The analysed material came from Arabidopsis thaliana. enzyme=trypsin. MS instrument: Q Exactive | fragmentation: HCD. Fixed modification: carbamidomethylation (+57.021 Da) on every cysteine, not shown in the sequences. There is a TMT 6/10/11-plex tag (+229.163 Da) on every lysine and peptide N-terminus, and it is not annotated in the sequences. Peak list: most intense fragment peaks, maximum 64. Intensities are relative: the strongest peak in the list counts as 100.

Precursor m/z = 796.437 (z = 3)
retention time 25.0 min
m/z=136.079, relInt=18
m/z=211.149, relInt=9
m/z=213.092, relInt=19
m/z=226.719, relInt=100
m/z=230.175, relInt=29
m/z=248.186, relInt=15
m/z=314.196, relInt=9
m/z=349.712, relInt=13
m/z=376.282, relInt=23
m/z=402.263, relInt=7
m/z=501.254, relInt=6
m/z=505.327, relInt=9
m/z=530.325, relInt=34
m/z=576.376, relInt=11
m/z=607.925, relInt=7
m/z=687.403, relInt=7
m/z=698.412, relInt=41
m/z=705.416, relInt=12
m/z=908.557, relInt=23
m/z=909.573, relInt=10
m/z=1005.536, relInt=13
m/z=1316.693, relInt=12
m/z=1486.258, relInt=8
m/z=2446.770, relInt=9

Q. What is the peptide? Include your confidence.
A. ATQPAPLYPDVGQDEAEK 99%

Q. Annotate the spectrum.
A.
* 376.282 = y1
* 505.327 = y2
* 576.376 = y3
* 705.416 = y4
* 1005.536 = y7
* 1316.693 = y10
* 402.263 = b2
* 530.325 = b3
* 698.412 = b5
* 908.557 = b7
* 687.403 = y4-H2O
* 211.149 = internal PL
* 213.092 = internal PD
* 136.079 = imm Y
* 230.175 = tag ion
* 909.573 = b7 isotope

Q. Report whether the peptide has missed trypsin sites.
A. No.

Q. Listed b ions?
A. b2, b3, b5 and b7.

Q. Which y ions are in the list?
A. y1, y2, y3, y4, y7 and y10.

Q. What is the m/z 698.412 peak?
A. m/z 698.412 is b5: the first 5 residues (ATQPA), charge 1+.